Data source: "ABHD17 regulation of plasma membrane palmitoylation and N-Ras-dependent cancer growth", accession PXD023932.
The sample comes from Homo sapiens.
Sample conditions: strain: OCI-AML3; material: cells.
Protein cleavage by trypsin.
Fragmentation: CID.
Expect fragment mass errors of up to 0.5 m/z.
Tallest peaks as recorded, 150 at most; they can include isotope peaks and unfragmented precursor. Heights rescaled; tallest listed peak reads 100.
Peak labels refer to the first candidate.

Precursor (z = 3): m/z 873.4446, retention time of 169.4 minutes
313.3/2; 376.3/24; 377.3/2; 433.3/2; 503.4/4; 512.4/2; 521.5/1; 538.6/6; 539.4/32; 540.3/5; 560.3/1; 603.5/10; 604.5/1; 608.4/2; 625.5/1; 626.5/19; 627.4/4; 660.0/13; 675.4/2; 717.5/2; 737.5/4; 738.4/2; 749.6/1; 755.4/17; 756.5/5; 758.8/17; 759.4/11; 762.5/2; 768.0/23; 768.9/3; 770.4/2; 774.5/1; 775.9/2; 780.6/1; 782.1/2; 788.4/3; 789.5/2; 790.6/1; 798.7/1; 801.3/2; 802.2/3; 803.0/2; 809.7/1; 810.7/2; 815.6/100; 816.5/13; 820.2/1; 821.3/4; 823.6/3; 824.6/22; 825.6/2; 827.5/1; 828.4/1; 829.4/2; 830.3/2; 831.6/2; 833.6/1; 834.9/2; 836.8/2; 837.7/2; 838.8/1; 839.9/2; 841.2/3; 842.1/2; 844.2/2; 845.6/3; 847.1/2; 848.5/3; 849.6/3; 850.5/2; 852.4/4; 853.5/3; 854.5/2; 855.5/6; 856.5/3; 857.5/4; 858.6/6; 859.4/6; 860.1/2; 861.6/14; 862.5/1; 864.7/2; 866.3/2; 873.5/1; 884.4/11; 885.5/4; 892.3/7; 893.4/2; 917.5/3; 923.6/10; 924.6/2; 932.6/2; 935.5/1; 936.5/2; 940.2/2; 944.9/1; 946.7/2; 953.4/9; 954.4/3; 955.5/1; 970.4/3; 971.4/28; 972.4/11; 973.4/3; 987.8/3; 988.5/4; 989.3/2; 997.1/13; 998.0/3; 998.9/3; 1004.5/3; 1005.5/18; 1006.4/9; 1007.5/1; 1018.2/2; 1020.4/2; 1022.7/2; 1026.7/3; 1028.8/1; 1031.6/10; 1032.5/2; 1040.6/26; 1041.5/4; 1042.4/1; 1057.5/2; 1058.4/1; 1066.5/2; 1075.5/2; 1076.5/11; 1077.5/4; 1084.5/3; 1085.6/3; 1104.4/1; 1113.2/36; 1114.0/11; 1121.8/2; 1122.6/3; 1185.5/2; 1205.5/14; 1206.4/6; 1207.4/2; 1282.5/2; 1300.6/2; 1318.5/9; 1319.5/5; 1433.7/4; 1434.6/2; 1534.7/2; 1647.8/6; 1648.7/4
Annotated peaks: 815.6 b_13-H2O++; 1113.2 b_18-H2O++; 539.4 y_2; 971.4 y_6; 1040.6 b_17++; 376.3 y_1; 768.0 b_12++; 824.6 b_13++; 626.5 y_3; 1005.5 b_7; 758.8 b_12-H2O++; 755.4 y_4; 1205.5 b_9; 660.0 b_10++; 997.1 b_16++; 1076.5 b_8; 884.4 y_5; 972.4 y_6 isotope; 603.5 b_9++; 1031.6 b_17-H2O++; 923.6 b_15-H2O++; 953.4 y_6-H2O; 1318.5 b_10; 1006.4 b_7 isotope; 892.3 b_6; 1647.8 b_13; 1206.4 b_9 isotope; 756.5 y_4 isotope; 540.3 y_2 isotope; 1319.5 b_10 isotope; 1648.7 b_13 isotope; 885.5 y_5 isotope; 821.3 b_5; 1077.5 b_8 isotope; 627.4 y_3 isotope; 1433.7 b_11; 1084.5 y_7; 893.4 b_6 isotope; 377.3 y_1 isotope; 1534.7 b_12; 1434.6 b_11 isotope; 1185.5 y_8
Suggested sequence: (+229.16)-T(+27.99)AFDEAIAELDTLSEESYK(+229.16) (medium, 80%); alternatively other (very low, 20%)
Precursor neutral mass: 2617.312 Da